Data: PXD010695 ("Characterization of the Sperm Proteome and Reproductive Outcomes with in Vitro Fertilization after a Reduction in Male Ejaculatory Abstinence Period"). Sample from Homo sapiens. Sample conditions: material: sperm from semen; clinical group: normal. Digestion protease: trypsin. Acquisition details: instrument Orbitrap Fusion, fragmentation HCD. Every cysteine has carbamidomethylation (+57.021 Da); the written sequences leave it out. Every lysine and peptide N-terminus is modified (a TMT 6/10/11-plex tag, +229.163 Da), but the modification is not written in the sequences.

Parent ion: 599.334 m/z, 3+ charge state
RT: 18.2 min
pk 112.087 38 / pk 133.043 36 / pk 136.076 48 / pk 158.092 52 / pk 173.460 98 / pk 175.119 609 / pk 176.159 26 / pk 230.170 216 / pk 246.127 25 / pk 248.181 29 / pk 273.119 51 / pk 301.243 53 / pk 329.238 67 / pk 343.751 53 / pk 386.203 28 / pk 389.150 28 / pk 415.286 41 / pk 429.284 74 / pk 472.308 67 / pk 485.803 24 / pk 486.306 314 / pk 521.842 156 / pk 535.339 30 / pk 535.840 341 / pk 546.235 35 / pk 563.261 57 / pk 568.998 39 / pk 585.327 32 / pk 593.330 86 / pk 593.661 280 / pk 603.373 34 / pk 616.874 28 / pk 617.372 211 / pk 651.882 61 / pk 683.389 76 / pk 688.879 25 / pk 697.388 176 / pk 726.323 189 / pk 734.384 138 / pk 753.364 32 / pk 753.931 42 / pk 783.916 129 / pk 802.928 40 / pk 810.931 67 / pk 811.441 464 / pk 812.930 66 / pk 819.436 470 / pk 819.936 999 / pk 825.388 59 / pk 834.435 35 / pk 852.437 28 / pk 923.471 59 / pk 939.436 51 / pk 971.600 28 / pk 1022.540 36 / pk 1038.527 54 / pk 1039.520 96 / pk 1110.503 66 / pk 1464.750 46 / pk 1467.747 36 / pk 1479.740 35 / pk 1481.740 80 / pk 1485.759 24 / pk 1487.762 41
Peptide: VKGNNVYCLDR
P(correct): 99%
Runners-up: none
Modifications: only the fixed ones | Elemental formula: C72[13C]8H132N20[15N]2O22S | Calculated monoisotopic mass: 1794.9816 Da | Share of listed intensity explained: 57% | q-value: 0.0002 | From protein: Coatomer subunit alpha (COPA, P53621) | Residues: 573-583 | Species: Homo sapiens | Neutral mass: 1794.980 Da | Order not fixed by the main ion series: G3-N4
Fragment ions:
112.087	Imm-R-NH3
133.043	Imm-C(cam)
136.076	Imm-Y
158.092	y1-NH3
175.119	y1
230.170	tag ion
273.119	y2-NH3
301.243	a1
329.238	b1
343.751	b2++
386.203	y3-NH3
389.150	int. CLD
415.286	int. KG
429.284	b4++
486.306	b5++
535.840	b6++
546.235	y4-NH3
563.261	y4
593.330	precursor-H2O+++
593.661	precursor-NH3+++
617.372	b7++
688.879	b8-NH3++
697.388	b8++
726.323	y5
734.384	y10++
753.931	b9++
802.928	b10-NH3++
811.441	b10++
825.388	y6
939.436	y7
971.600	b5
1110.503	y9
1467.747	y10